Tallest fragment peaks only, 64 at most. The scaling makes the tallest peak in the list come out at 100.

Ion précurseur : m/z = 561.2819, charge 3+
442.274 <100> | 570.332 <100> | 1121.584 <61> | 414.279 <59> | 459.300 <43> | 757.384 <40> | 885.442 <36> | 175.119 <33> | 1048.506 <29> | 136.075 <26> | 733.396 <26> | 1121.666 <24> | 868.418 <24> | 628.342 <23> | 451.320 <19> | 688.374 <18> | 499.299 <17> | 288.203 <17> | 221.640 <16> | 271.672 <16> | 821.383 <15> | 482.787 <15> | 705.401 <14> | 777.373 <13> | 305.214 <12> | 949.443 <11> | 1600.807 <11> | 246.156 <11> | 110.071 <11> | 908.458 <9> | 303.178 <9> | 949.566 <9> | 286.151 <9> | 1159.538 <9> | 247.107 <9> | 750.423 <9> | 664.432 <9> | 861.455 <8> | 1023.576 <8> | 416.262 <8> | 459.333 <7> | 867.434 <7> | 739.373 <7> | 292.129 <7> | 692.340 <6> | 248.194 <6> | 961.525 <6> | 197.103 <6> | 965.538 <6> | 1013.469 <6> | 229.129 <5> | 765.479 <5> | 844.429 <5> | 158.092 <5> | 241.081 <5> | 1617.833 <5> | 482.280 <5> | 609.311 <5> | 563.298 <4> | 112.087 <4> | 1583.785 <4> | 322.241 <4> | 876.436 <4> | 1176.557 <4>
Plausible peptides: {"[+304.2071]-HQYQEEM[+15.9949]IQR": 0.99}
Elemental formula: C65[13C]7H113N19[15N]2O23S | Precursor error: +1.4 ppm | Intensity explained: 60% | Species: Mus musculus | Measured neutral mass: 1680.824 Da | Order taken from the database: none
Marked peaks: y1 +R = 175.12; y2 +Q = 303.18; y3 +I = 416.26; y4 +M[+15.9949] = 563.30; y5 +E = 692.34; y6 +E = 821.38; y7 +Q = 949.44; b1 +[+304.2071]-H = 442.27; b1++ = 221.64; b2 +Q = 570.33; b3 +Y = 733.40; b4 +Q = 861.46; y1-NH3 = 158.09; y2-NH3 = 286.15; y4-CH4SO = 499.30; y5-CH4SO = 628.34; y6-CH4SO = 757.38; y7-CH4SO = 885.44; y8-CH4SO = 1048.51; y9-CH4SO = 1176.56; b4-NH3 = 844.43; a1 = 414.28; a3 = 705.40; internal-QY = 292.13; immonium H = 110.07; immonium R-NH3 = 112.09; immonium Y = 136.08; cleaved tag = 305.21

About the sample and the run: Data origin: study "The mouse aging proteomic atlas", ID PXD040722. The origin of the sample is Mus musculus. Sample details: strain: C57BL/6J; genotype: wild type; mixed in run: ages 6, 15, 24 and 30 months. The peptides result from digestion with trypsin. Spectra from Orbitrap Fusion Lumos.